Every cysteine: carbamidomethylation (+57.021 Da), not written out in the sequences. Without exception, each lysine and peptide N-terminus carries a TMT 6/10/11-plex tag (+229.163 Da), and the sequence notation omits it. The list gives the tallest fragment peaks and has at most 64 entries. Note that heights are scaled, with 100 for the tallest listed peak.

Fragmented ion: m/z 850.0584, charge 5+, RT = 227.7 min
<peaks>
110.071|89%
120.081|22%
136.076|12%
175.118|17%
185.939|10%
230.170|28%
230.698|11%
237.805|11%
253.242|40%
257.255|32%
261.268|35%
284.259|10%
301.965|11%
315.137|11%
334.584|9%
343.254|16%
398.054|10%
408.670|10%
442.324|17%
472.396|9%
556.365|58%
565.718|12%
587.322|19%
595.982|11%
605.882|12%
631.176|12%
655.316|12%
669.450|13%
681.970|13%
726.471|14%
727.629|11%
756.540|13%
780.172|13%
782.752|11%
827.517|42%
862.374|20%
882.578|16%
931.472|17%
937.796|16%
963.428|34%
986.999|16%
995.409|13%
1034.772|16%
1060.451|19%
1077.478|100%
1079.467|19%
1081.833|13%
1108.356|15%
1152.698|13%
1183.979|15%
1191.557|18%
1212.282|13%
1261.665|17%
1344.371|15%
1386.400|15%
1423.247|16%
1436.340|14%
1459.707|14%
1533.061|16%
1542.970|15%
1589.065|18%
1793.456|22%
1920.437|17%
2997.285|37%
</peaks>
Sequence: LVNIGTFTVLQDKLERWLGNYHINTCDQNVAR - high, 90%
Modified residues: only the fixed ones | Molecular formula: C183[13C]8H303N51[15N]2O54S | Calculated mass: 4245.2523 Da | Precursor error: +0.8 ppm | Intensity explained: 41% | Backbone bonds with an ion: 11 of 31 | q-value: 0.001 | Protein's organism: Mytilus galloprovincialis
Ion assignments: y9 (1077.478) | imm. H (110.071) | b3 (556.365) | b6 (827.517) | y8 (963.428) | intact tag (230.170) | imm. F (120.081) | y7 (862.374) | y9-NH3 (1060.451) | y5 (587.322) | b2 (442.324) | y1 (175.118) | b1 (343.254) | b5 (726.471) | b4 (669.450) | imm. Y (136.076)

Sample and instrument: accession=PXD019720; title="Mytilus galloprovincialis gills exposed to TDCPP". The sample originates from Mytilus galloprovincialis. Conditions of this sample: run type: fraction series; material: gills; mixed conditions: control, solvent control (acetone) and TDCPP 10 µg/L at 7 and 28 days; extract: high pH reversed-phase peptide fraction; fraction: fraction 8. For digestion, trypsin was used. Note that the instrument was LTQ Orbitrap Elite.